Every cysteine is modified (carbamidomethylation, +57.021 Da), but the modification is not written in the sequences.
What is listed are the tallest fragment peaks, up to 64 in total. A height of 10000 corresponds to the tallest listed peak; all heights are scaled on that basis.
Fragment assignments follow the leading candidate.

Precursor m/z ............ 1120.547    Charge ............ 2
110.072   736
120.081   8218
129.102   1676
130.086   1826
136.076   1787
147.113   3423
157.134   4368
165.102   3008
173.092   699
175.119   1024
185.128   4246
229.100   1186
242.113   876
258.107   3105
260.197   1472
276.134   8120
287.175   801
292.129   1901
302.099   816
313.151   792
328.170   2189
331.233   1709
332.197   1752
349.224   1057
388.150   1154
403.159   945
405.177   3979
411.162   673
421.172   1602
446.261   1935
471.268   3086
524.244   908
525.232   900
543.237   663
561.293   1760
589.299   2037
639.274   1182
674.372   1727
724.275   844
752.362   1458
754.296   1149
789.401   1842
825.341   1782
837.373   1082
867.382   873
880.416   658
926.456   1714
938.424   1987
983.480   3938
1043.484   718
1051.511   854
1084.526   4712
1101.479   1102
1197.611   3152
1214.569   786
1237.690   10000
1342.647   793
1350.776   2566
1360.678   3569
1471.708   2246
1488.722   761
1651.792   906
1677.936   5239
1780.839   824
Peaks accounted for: immonium H at 110.072; immonium F at 120.081; y1-H2O+ at 129.102; y1-NH3+ at 130.086; immonium Y at 136.076; y1+ at 147.113; a2+ at 157.134; b2+ at 185.128; internal QE at 258.107; y2+ at 260.197; internal FQ at 276.134; internal YQ at 292.129; internal DDA at 302.099; y3+ at 331.233; b3+ at 332.197; internal QEY-H2O at 403.159; internal FQE at 405.177; internal TGHD at 411.162; internal QEY at 421.172; y4+ at 446.261; y5+ at 561.293; b5+ at 589.299; y6+ at 674.372; b6+ at 752.362; y7+ at 789.401; b7+ at 880.416; y8+ at 926.456; y9+ at 983.480; b8+ at 1043.484; y10+ at 1084.526; y11+ at 1197.611; y12+ at 1360.678; y13-NH3+ at 1471.708; y13+ at 1488.722; y14+ at 1651.792; y15+ at 1780.839
Proposed peptides:
* AIFQEYQYLTGHDIDDAIK: 0.99
PTMs: none
Elemental formula: C102H150N24O33
Bonds covered: 17 of 18
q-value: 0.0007
Precursor neutral mass: 2239.079 Da

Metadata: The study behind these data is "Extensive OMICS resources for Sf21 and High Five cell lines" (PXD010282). The study's record names Spodoptera frugiperda and Trichoplusia ni. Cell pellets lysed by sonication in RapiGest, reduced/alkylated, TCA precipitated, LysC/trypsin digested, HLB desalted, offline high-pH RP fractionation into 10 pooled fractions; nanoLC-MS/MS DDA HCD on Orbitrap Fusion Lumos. The peptides result from digestion with trypsin. Note that fragments of known charge are reported as if singly charged.